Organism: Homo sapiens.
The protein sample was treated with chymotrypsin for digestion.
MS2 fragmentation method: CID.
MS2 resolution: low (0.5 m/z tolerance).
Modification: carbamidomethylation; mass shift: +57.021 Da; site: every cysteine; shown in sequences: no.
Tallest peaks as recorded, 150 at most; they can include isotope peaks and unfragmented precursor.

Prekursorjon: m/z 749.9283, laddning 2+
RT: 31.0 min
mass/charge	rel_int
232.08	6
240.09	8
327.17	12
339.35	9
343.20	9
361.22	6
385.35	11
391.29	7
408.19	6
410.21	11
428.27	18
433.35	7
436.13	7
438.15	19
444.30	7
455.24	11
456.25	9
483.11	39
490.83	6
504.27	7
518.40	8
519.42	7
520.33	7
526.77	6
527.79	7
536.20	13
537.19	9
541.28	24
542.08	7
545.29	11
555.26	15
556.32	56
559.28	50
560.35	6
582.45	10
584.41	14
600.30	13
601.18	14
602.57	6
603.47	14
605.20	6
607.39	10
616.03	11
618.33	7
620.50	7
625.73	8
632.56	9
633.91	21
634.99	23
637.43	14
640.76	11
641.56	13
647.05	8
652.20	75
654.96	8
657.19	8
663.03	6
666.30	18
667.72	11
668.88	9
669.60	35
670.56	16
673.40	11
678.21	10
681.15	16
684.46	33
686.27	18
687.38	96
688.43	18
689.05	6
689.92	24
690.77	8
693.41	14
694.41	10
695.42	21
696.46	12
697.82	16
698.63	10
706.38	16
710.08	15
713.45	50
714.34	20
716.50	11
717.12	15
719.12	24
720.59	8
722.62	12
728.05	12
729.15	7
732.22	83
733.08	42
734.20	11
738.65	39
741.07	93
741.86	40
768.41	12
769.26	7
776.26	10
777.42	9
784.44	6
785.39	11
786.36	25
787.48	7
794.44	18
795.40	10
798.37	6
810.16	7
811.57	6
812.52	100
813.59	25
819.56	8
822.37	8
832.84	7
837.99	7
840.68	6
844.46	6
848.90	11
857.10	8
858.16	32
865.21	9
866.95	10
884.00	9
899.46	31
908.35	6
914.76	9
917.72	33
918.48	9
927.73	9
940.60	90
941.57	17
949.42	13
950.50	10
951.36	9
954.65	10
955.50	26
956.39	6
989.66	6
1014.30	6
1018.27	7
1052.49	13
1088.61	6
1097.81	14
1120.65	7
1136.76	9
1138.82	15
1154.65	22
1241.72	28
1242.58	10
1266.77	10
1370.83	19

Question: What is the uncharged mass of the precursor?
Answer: It comes to 1497.842 Da, via (m/z − 1.00728) × 2.

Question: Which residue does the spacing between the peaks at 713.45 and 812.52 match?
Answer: With a residue mass of 99.07, valine (V) matches the gap of 99.07.

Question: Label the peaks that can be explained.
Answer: y3+ +QTL at 361.22, y5+ +PT at 559.28, y6+ +K at 687.38, y7+ +V at 786.36, y8+ +L at 899.46, y10+ +PT at 1097.81, y11+ +G at 1154.65, y12+ +S at 1241.72, y13+ +E at 1370.83, b6+ at 600.30, b7+ +L at 713.45, b8+ +V at 812.52, b9+ +K at 940.60, b11+ +PT at 1138.82, b12+ +Q at 1266.77, b13++ +T at 684.46, y3-H2O+ at 343.20, y4-H2O+ at 444.30, b2-H2O+ at 240.09, b3-H2O+ at 327.17, b7-H2O+ at 695.42, b8-H2O+ at 794.44, b11-H2O+ at 1120.65, a8+ at 784.44, prec-H2O++ at 741.07, y5+ M+1 at 560.35, y6+ M+1 at 688.43, b7-H2O+ M+1 at 696.46, b7+ M+1 at 714.34, y7+ M+1 at 787.48, b8+ M+1 at 813.59, b9+ M+1 at 941.57, y12+ M+1 at 1242.58

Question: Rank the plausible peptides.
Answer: KESGPTLVKPTQTL (prob. 99%)

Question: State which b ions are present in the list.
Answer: b6, b7, b8, b9, b11, b12 and b13.

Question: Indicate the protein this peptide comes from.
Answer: Immunoglobulin heavy variable 2-5 (IGHV2-5, P01817), residues 24 to 37.